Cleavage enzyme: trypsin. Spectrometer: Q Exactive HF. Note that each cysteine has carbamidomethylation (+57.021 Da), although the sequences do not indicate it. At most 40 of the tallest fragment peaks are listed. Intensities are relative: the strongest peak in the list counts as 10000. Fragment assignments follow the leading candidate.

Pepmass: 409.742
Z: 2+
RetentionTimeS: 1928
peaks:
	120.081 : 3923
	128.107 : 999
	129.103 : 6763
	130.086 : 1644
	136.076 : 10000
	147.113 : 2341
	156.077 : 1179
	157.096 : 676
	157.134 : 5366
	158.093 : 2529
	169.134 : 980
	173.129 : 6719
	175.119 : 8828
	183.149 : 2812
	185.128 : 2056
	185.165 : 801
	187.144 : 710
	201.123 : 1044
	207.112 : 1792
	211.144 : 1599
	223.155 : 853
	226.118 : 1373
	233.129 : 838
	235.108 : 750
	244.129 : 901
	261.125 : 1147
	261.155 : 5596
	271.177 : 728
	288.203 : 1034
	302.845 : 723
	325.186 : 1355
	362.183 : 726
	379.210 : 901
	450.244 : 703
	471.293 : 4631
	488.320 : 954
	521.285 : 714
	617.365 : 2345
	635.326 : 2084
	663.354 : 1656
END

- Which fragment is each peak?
  147.113 → y1 +K
261.155 → y2 +N
471.293 → y4 +PI
185.128 → b2 +LA
129.103 → y1-H2O
130.086 → y1-NH3
244.129 → y2-NH3
157.134 → a2
325.186 → int(PIN)
136.076 → immonium Y

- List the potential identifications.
  * LAYPINK (prob. 95%)

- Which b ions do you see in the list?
  b2.

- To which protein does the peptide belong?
  Small ribosomal subunit protein bS6 (rpsF, B4F275, Proteus mirabilis), residues 47 to 53.